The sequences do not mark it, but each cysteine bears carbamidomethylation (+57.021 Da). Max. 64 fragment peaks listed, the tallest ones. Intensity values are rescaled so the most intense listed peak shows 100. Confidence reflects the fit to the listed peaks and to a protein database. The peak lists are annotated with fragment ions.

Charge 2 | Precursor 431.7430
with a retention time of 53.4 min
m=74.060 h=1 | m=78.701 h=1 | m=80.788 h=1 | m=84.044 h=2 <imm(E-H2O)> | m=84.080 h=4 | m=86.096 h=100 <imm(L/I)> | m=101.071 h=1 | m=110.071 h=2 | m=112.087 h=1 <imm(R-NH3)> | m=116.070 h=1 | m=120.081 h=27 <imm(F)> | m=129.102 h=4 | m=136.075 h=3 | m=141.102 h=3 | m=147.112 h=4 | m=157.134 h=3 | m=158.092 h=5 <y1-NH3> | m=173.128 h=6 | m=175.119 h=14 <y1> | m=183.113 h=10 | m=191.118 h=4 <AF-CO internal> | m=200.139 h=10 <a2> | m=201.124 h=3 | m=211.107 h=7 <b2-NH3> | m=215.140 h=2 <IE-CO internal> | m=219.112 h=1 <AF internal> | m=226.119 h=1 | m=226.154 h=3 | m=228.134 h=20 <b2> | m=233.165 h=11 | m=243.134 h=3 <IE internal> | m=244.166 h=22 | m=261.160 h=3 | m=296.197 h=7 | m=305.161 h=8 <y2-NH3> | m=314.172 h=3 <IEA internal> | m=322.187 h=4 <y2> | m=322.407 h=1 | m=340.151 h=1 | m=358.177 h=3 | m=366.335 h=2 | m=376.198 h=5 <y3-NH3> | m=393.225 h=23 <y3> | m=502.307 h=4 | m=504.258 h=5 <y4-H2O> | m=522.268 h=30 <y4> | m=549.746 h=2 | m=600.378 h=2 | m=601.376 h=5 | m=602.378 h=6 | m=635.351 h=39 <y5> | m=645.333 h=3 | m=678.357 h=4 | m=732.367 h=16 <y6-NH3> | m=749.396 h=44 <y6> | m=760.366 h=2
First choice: INIEAFR (high, 99%)
Formula: C39H63N11O11; Calculated mass: 861.4709 Da; Precursor error: +0.7 ppm; Matched intensity: 74%; Backbone bonds with an ion: 6 of 6; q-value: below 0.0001; From protein: DEAD/DEAH box helicase domain-containing protein (TGME49_294350, A0A125YTI6); Organism: Toxoplasma gondii; Precursor neutral mass: 861.471 Da; Order taken from the database: none

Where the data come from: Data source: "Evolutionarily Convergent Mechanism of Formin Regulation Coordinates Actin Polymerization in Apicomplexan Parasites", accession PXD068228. Derived from Toxoplasma gondii ME49. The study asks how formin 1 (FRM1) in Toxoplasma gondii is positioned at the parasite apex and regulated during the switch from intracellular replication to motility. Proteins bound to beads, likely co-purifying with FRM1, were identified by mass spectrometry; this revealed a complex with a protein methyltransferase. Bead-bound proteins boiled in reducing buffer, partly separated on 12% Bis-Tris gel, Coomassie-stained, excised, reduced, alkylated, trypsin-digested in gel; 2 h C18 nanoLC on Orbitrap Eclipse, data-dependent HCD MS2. Conditions of this sample: strain: ME49; extract: in-gel tryptic digest. The peptides come from proteins digested with trypsin. Spectra from Orbitrap Eclipse.